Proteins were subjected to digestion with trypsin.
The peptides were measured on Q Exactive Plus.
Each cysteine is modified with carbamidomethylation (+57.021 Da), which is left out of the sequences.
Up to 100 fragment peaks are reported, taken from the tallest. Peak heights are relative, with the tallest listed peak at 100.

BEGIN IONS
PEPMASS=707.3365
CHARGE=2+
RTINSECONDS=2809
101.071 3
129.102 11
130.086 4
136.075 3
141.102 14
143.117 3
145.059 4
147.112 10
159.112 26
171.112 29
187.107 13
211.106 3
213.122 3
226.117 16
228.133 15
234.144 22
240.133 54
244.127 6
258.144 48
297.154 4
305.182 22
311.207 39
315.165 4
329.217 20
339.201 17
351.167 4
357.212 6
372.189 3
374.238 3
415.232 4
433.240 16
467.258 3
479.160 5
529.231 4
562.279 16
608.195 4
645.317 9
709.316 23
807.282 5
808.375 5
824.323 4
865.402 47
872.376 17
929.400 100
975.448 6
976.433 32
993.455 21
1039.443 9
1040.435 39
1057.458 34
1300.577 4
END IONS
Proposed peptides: {"LGSVQGYM[Oxidation]EQASK": "high, 99%"}
Chemical formula: C59H96N16O22S; Calculated monoisotopic mass: 1412.6606 Da; Backbone bonds with an ion: 12 of 12; Termini: one end was not made by the enzyme; Residues whose order the peaks leave open: none
Peaks accounted for: y1 = 147.11, y2 = 234.14, y3 = 305.18, y4 = 433.24, y5 = 562.28, y6 = 709.32, y7 = 872.38, y8 = 929.40, y9 = 1057.46, y9++ = 529.23, y12 = 1300.58, b2 = 171.11, b3 = 258.14, b4 = 357.21, y1-H2O = 129.10, y1-NH3 = 130.09, y4-H2O = 415.23, y6-CH4SO = 645.32, y7-CH4SO = 808.38, y8-CH4SO = 865.40, y9-CH4SO = 993.46, y9-H2O = 1039.44, y9-NH3 = 1040.44, b3-H2O = 240.13, b4-H2O = 339.20, b5-H2O = 467.26, a2 = 143.12, a4 = 329.22, internal GS = 145.06, internal SV-CO = 159.11, internal SV = 187.11, internal GSV-H2O = 226.12, internal VQ = 228.13, internal GSV = 244.13, internal SVQ-H2O = 297.15, internal SVQ = 315.17, internal GSVQ = 372.19, Q immonium = 101.07, Y immonium = 136.08